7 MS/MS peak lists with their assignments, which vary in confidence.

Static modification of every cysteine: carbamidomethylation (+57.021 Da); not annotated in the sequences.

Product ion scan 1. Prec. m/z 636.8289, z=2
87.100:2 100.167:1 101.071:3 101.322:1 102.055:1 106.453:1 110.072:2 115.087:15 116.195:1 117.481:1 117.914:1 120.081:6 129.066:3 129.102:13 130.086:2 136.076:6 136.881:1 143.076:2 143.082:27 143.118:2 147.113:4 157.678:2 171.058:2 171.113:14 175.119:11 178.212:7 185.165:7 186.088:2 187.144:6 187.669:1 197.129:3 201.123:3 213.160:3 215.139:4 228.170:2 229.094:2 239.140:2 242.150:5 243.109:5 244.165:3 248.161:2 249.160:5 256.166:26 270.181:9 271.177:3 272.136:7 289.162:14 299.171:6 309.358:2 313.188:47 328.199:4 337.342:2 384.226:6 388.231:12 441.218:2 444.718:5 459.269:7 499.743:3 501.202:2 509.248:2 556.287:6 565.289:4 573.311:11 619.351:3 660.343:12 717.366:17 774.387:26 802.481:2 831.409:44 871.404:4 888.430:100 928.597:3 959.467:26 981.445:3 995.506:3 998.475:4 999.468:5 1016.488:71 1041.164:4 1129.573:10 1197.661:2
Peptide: [Acetyl]-VIGAGGGGSNAVNR at M+2, 0.90
Mods: acetylation on the N-terminus; Precursor neutral mass: 1271.643 Da (M+2 peak)
Assigned peaks:
  101.071 int GA-CO
  129.066 int GA
  143.118 int IG-CO
  171.113 int IG
  175.119 y1
  186.088 int NA
  229.094 int GGGG
  242.150 int IGA
  243.109 int GAGG
  272.136 y2-NH3
  289.162 y2
  299.171 int IGAG
  388.231 y3
  444.718 y10^2+
  459.269 y4
  499.743 y12-H2O^2+
  556.287 y5-NH3
  565.289 y13^2+
  573.311 y5
  660.343 y6
  717.366 y7
  774.387 y8
  831.409 y9
  871.404 y10-NH3
  888.430 y10
  959.467 y11
  998.475 y12-H2O
  999.468 y12-NH3
  1016.488 y12
  1129.573 y13

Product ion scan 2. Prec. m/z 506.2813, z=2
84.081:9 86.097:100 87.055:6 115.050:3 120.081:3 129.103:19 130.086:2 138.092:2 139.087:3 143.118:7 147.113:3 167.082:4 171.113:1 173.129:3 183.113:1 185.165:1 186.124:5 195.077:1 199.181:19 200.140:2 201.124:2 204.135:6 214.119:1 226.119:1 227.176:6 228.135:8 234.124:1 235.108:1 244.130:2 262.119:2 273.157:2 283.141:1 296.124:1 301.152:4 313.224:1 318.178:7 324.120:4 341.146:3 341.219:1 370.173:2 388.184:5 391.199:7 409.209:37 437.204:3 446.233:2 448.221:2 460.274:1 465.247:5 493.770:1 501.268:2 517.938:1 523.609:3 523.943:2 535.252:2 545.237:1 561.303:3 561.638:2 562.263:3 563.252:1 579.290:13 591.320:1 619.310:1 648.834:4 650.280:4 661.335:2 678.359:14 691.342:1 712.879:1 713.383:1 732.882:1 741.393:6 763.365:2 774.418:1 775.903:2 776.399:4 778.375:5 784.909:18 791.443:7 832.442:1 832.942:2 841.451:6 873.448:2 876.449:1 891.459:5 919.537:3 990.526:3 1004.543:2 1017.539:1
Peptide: KDFIVFN[Deamidated]K, 0.95
Mods: deamidation on N7; Precursor mass error: +4.3 ppm; Precursor neutral mass: 1010.548 Da
Assigned peaks:
  84.081 imm(K-NH3)
  86.097 imm(L/I)
  120.081 imm(F)
  129.103 y1-H2O
  130.086 y1-NH3
  147.113 y1
  226.119 b2-H2O
  244.130 b2
  391.199 b3
  409.209 y3

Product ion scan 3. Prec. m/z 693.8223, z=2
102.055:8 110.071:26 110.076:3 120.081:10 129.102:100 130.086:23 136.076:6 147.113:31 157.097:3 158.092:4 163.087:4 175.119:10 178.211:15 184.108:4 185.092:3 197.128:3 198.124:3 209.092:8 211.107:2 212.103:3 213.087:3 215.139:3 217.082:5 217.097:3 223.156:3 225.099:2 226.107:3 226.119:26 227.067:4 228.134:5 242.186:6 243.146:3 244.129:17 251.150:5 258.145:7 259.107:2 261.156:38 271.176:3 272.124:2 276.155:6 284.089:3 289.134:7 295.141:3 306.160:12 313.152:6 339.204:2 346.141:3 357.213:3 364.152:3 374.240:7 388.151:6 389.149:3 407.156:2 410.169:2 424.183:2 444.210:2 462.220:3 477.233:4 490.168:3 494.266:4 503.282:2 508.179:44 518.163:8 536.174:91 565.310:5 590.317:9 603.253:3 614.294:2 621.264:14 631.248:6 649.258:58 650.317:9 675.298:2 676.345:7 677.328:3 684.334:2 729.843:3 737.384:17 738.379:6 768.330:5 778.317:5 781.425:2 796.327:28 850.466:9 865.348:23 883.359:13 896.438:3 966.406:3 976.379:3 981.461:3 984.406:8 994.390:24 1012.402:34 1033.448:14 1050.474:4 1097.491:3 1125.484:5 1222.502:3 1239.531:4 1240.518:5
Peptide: [Glu->pyro-Glu]-EN[Deamidated]GDHLFSEINK at M+1, 0.99
Mods: cyclisation to pyroglutamate on the N-terminus and deamidation on N2; Precursor neutral mass: 1385.630 Da (M+1 peak)
Assigned peaks:
  102.055 imm(E)
  110.071 imm(H)
  120.081 imm(F)
  129.102 y1-H2O
  130.086 y1-NH3
  147.113 y1
  217.082 int SE
  223.156 int HL-CO
  227.067 b2
  228.134 int IN
  243.146 y2-H2O
  244.129 y2-NH3
  251.150 int HL
  261.156 y2
  284.089 b3
  346.141 int FSE-H2O
  357.213 y3-NH3
  364.152 int FSE
  374.240 y3
  444.210 int SEIN
  477.233 int LFSE
  494.266 y8^2+
  503.282 y4
  508.179 a5
  518.163 b5-H2O
  536.174 b5
  590.317 y5
  621.264 a6
  631.248 b6-H2O
  649.258 b6
  737.384 y6
  738.379 y6 13C
  768.330 a7
  778.317 b7-H2O
  796.327 b7
  850.466 y7
  865.348 b8-H2O
  883.359 b8
  984.406 a9
  994.390 b9-H2O
  1012.402 b9
  1097.491 a10
  1125.484 b10
  1222.502 b11-NH3
  1239.531 b11
  1240.518 b11 13C

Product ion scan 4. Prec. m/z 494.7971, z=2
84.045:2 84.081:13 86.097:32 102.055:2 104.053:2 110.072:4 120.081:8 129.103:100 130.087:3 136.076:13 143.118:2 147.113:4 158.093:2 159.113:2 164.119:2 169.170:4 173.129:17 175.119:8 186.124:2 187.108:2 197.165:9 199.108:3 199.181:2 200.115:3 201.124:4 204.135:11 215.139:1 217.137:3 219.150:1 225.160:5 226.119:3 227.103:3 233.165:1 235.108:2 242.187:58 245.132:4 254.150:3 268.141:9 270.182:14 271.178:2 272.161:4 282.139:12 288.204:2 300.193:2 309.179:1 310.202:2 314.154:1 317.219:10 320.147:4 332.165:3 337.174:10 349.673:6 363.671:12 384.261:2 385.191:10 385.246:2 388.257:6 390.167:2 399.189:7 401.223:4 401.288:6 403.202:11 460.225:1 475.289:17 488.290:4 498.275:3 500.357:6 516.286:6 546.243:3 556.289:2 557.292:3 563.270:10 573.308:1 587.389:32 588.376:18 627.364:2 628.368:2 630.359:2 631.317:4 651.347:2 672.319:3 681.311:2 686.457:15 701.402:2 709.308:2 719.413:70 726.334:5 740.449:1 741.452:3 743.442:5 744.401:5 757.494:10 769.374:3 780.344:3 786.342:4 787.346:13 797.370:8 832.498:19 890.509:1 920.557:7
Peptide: [Acetyl]-ILMVTAIGK at M+1, 0.90
Mods: acetylation on the N-terminus; Precursor neutral mass: 987.580 Da (M+1 peak)
Assigned peaks:
  84.081 imm(K-NH3)
  86.097 imm(L/I)
  104.053 imm(M)
  129.103 y1-H2O
  130.087 y1-NH3
  147.113 y1
  186.124 y2-H2O
  187.108 y2-NH3
  204.135 y2
  254.150 int VTA-H2O
  272.161 int VTA
  300.193 y3-NH3
  314.154 int MVT-H2O
  317.219 y3
  332.165 int MVT
  385.246 int VTAI
  388.257 y4
  403.202 int MVTA
  588.376 y6
  701.402 y7-H2O
  719.413 y7
  832.498 y8

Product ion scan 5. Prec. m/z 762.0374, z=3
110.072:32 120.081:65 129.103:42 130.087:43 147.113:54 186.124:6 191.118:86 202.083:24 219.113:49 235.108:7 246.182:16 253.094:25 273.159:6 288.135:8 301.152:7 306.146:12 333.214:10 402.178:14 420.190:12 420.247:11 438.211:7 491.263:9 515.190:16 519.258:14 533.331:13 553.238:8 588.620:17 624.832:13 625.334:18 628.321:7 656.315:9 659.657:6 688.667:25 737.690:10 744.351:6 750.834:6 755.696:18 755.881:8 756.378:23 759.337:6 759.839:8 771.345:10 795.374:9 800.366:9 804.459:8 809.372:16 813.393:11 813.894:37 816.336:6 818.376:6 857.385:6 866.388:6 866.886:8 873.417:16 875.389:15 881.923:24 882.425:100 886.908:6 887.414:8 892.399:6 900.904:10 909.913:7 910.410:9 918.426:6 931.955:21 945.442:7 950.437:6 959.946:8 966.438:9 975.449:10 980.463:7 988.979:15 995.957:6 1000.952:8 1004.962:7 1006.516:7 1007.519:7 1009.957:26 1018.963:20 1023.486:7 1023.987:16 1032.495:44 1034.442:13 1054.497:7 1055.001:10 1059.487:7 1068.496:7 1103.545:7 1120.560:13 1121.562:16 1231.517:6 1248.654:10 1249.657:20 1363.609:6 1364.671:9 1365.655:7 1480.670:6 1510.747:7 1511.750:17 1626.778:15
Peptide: AFSNVHDFDKN[Deamidated]SDRDISSVK at M+2, 0.90
Mods: deamidation on N11; Precursor neutral mass: 2283.090 Da (M+2 peak)
Assigned peaks:
  110.072 imm(H)
  120.081 imm(F)
  129.103 y1-H2O
  130.087 y1-NH3
  147.113 y1
  191.118 a2
  202.083 int SN
  219.113 b2
  235.108 int FS
  246.182 y2
  253.094 int HD
  288.135 b3-H2O
  301.152 int SNV
  306.146 b3
  333.214 y3
  402.178 b4-H2O
  420.190 b4
  420.247 y4
  438.211 int SNVH
  491.263 a5
  515.190 int HDFD
  519.258 b5
  533.331 y5
  625.334 y11^2+
  628.321 a6
  656.315 b6
  659.657 y17^3+
  688.667 y18^3+
  737.690 y19^3+
  755.696 p-NH3^3+
  756.378 y13^2+
  771.345 b7
  804.459 y7
  809.372 b14-NH3^2+
  813.894 y14^2+
  866.388 b15-H2O^2+
  866.886 b15-NH3^2+
  873.417 y15-H2O^2+
  875.389 b15^2+
  882.425 y15^2+
  918.426 b8
  931.955 b16^2+
  966.438 b17-H2O^2+
  975.449 b17^2+
  980.463 y17-NH3^2+
  988.979 y17^2+
  1006.516 y9
  1007.519 y9 13C
  1009.957 b18-H2O^2+
  1018.963 b18^2+
  1023.486 y18-H2O^2+
  1023.987 y18-NH3^2+
  1032.495 y18^2+
  1059.487 b19-H2O^2+
  1068.496 b19^2+
  1103.545 y10-H2O
  1121.562 y10
  1249.657 y11
  1363.609 b12
  1364.671 y12
  1365.655 y12 13C
  1511.750 y13
  1626.778 y14

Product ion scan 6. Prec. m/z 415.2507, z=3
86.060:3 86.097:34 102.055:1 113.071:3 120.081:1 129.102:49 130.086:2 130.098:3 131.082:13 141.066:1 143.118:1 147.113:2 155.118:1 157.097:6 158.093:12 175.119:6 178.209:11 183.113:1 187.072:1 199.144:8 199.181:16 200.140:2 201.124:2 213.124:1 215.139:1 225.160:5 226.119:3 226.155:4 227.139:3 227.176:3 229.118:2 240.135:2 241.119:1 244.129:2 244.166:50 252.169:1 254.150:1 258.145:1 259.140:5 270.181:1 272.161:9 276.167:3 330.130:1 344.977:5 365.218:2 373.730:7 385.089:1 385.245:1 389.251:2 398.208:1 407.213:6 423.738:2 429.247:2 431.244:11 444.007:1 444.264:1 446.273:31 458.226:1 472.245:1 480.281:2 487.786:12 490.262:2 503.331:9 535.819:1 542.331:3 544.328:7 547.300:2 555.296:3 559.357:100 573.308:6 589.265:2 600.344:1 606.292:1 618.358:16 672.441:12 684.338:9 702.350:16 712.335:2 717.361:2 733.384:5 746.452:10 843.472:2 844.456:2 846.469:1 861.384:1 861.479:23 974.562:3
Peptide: [Acetyl]-IIIDKDSIRK at M+1, 0.90
Mods: acetylation on the N-terminus; Precursor neutral mass: 1242.730 Da (M+1 peak)
Assigned peaks:
  86.097 imm(L/I)
  129.102 y1-H2O
  130.086 y1-NH3
  147.113 y1
  200.140 y3-NH3^2+
  252.169 y4^2+
  365.218 y6-NH3^2+
  373.730 y6^2+
  431.244 y7^2+
  472.245 int IDKD
  487.786 y8^2+
  503.331 y4
  535.819 y9-NH3^2+
  544.328 y9^2+
  600.344 y5-H2O
  618.358 y5
  746.452 y6
  843.472 y7-H2O
  844.456 y7-NH3
  861.479 y7
  974.562 y8

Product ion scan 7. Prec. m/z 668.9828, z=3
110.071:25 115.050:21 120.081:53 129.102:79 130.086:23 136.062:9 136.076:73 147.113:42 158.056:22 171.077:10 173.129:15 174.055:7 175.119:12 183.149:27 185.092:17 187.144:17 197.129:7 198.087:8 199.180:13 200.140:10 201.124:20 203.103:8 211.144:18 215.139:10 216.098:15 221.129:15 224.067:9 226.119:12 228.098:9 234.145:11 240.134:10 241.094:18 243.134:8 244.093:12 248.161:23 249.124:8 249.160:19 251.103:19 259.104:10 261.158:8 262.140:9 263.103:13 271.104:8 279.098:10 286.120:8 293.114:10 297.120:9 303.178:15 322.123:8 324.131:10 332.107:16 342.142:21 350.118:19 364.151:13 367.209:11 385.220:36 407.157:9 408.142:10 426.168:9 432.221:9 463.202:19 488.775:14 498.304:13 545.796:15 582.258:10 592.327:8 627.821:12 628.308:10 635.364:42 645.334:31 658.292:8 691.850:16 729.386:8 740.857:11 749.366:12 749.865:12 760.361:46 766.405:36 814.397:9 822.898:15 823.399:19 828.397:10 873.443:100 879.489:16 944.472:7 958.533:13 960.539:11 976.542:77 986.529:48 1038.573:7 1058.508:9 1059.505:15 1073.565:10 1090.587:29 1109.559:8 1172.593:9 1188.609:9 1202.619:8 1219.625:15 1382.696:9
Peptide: no reliable match
Precursor neutral mass: 2003.927 Da

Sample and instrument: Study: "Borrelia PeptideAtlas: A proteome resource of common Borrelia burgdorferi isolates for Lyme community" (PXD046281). Sample origin: Borreliella burgdorferi.